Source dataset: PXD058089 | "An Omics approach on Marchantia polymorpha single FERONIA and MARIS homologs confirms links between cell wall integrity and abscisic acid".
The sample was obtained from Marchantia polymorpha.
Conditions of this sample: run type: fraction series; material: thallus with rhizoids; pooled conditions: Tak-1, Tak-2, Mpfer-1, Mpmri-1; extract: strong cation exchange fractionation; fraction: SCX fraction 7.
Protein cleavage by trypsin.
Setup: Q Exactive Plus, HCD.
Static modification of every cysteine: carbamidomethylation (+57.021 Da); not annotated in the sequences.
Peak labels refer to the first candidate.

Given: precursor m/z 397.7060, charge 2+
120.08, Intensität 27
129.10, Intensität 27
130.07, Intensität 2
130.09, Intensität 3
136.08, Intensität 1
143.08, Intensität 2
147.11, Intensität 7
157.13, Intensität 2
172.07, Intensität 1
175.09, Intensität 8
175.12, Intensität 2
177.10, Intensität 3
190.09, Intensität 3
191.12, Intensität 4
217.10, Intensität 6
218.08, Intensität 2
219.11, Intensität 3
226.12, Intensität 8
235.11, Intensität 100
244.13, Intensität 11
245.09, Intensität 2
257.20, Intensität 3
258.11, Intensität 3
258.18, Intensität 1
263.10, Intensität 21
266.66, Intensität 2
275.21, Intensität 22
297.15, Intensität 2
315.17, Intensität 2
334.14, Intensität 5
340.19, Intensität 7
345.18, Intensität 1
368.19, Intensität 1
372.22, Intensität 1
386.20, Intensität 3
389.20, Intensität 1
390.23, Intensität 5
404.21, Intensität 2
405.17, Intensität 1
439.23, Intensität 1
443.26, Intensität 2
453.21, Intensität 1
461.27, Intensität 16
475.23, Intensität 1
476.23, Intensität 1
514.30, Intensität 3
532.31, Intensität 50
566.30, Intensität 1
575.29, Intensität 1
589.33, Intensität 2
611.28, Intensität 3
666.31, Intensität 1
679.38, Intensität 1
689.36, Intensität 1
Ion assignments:
147.11: y1
275.21: y2
390.23: y3
461.27: y4
532.31: y5
266.66: y5 2+
679.38: y6
340.19: y6 2+
263.10: b2
334.14: b3
405.17: b4
129.10: y1-H2O
130.09: y1-NH3
257.20: y2-H2O
258.18: y2-NH3
372.22: y3-H2O
443.26: y4-H2O
514.30: y5-H2O
245.09: b2-H2O
235.11: a2
389.20: prec-NH3 2+
143.08: AA internal
191.12: FA-CO internal
219.11: FA internal
244.13: DK internal
258.11: AAD internal
315.17: ADK internal
386.20: AADK internal
120.08: imm. F
Assignment: DFAADKK
Confidence: 99%
Runners-up: none found
Mods: none | Molecular formula: C35H55N9O12 | Monoisotopic mass: 793.3970 Da | Matched intensity: 85% | Bond coverage: 6 of 6 | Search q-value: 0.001 | Observed mass: 793.397 Da